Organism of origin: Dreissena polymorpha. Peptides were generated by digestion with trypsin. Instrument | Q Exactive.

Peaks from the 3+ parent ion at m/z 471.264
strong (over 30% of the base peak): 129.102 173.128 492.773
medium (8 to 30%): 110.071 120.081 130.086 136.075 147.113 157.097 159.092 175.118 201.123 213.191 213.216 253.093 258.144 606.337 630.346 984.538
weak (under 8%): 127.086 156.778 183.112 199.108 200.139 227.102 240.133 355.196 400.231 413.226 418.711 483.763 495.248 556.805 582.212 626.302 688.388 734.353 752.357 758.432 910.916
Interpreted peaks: 129.102 (y1-H2O) | 130.086 (y1-NH3) | 147.113 (y1) | 157.097 (VG internal) | 173.128 (a2) | 183.112 (b2-H2O) | 199.108 (PE-CO internal) | 201.123 (b2) | 227.102 (PE internal) | 258.144 (y2-H2O) | 355.196 (PEK internal) | 483.763 (y8-H2O^2) | 492.773 (y8^2) | 556.805 (y10^2) | 606.337 (y11^2) | 630.346 (y5) | 758.432 (y6) | 984.538 (y8)
Best match: SIVGAPEKPKEEK
Confidence: 0.99
Also possible: none in contention
Modified residues: none
Formula: C62H106N16O21
Monoisotopic mass: 1410.7718 Da
Source protein: LAIKA domain-containing protein (DPMN_025437, A0A9D4RDM5)
Location: 111-123
Residues whose order the peaks leave open: S1-I2, G4-A5, P6-E7, P9-E12